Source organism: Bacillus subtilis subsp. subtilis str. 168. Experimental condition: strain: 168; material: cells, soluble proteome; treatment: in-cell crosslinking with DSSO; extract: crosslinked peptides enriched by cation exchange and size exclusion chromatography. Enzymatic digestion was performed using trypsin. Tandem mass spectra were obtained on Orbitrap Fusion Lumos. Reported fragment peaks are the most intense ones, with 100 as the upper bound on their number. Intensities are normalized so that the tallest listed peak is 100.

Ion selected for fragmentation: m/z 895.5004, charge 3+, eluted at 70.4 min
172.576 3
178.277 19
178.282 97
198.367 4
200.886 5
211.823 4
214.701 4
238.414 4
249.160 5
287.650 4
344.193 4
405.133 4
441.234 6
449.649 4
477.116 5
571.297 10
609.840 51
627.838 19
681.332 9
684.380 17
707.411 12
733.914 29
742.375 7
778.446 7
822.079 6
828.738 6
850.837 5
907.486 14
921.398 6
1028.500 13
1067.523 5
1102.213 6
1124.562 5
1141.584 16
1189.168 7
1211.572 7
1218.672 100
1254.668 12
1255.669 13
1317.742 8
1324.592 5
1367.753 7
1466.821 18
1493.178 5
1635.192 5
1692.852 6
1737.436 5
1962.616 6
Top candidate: KISGDVAGNADILLVPTIEAGNILYK (fairly confident)
Chemical formula: C121H202N30O38 | Calculated monoisotopic mass: 2683.4796 Da | Precursor error: -0.1 ppm | Protein match: Probable phosphate butyryltransferase (yqiS, P54530) | Protein positions: 225-250 | Order taken from the database: K1-D11, P16-I18, G21-K26
Identified fragments: 707.411 = y6, 778.446 = y7, 907.486 = y8, 1218.672 = y11, 609.840 = y11(2+), 1317.742 = y12, 1028.500 = b11, 1141.584 = b12, 571.297 = b12(2+), 1254.668 = b13, 627.838 = b13(2+), 1367.753 = b14, 684.380 = b14(2+), 1466.821 = b15, 733.914 = b15(2+), 1124.562 = b12-NH3, 441.234 = int(PTIE), 1255.669 = b13+i